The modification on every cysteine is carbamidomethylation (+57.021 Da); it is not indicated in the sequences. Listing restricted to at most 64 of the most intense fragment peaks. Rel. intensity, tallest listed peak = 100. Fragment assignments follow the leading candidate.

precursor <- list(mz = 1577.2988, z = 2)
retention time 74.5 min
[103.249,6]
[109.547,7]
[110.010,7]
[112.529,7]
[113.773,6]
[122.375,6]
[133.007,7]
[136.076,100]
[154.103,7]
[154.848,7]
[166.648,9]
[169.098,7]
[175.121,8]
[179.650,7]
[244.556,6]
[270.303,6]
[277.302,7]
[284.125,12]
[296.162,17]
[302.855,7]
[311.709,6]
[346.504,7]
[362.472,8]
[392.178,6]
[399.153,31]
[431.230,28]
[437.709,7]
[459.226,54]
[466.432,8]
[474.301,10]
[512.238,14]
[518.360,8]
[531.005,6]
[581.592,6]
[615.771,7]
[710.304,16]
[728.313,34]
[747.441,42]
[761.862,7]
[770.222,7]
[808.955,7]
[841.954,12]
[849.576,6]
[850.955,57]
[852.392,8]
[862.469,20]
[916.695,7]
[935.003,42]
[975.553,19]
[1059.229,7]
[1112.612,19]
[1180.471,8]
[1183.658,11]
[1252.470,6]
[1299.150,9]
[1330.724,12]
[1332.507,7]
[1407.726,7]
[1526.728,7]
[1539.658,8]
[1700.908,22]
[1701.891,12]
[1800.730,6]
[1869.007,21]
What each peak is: 175.121: y(1), 747.441: y(7), 862.469: y(8), 975.553: y(9), 1112.612: y(10), 1183.658: y(11), 1330.724: y(12), 1700.908: y(16), 850.955: y(16)++, 1869.007: y(18), 935.003: y(18)++, 296.162: b(3), 459.226: b(4), 841.954: y(16)-H2O++, 431.230: a(4), 169.098: internal-PA, 284.125: internal-PAD, 399.153: internal-PADD, 512.238: internal-PADDL, 136.076: imm Y
Peptide: (-17.03)-QAIYVPADDLTDPAPATTFAHLDATTVLSR
Est. probability: 0.90
Calculated mass: 3152.5666 Da | Explained intensity: 61% | Source protein: ATP synthase F(1) complex subunit beta, mitochondrial (ATP5F1B, P06576) | Organism: Homo sapiens

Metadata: Organism of origin: Homo sapiens. Sample details: clinical group: histologically normal; time: adult; material: heart; extract: basic reversed-phase peptide fractionation; method: basic reversed-phase fractionation, LTQ Orbitrap Velos; fraction: 19. Ions fragmented via HCD.